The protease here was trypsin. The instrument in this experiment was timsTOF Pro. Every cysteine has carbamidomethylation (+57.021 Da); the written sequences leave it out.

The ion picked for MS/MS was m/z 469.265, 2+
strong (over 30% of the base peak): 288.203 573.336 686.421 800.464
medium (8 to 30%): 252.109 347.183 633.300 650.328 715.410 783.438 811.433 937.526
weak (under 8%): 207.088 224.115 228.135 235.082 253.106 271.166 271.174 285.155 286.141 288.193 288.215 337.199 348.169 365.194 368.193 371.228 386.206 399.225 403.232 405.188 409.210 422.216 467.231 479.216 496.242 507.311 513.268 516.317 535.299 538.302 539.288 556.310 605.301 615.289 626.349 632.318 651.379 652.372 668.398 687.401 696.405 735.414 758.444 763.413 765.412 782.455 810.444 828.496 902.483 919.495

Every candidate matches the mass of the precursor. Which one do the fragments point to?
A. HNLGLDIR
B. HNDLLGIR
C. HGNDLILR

Answer: A
In terms of matched b and y ions, the counts are 12 for A, 6 for B and 4 for C.

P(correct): 99%
Peak identities:
800.464	y7
686.421	y6
288.203	y2
573.336	y5
650.328	b6
937.526	parent
783.438	y7-NH3
633.300	b6-NH3
252.109	b2
347.183	b3-H2O
365.194	b3
386.206	y3-NH3
399.225	LGLD internal
422.216	b4
535.299	b5
348.169	b3-NH3
235.082	b2-NH3
556.310	y5-NH3
516.317	y4
403.232	y3
271.174	y2-NH3
763.413	b7
285.155	NLG internal
286.141	GLD internal
228.135	NL internal
735.414	a7
405.188	b4-NH3
782.455	y7-H2O
337.199	a3
632.318	b6-H2O
224.115	a2